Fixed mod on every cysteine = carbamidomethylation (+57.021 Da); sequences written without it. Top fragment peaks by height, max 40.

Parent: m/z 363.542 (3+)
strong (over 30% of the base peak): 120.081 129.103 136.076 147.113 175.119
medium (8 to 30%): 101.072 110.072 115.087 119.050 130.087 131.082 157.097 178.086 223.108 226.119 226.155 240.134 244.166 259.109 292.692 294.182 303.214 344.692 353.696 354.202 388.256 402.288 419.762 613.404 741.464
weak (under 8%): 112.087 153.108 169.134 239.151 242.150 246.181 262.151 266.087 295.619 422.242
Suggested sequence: YSPQLQKPK, confident
Modifications: none
Chemical formula: C50H81N13O14
Bond coverage: 5 of 8
From protein: Ornithine transcarbamylase, mitochondrial (OTC, P00480)
Observed mass: 1087.604 Da
Order not shown by the fragments: Y1-S2, L5-K7
Peak annotations:
y1: 147.113
y2: 244.166
y5: 613.404
y6: 741.464
y7(2+): 419.762
y1-H2O: 129.103
y1-NH3: 130.087
y2-H2O: 226.155
y4-NH3(2+): 242.150
a2: 223.108
Imm-Q: 101.072
Imm-Y: 136.076

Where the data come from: The sample was prepared from Homo sapiens. Recorded for this sample: material: liver tissue; method: LC-MS/MS, Q Exactive HF. The peptide ions were fragmented by HCD.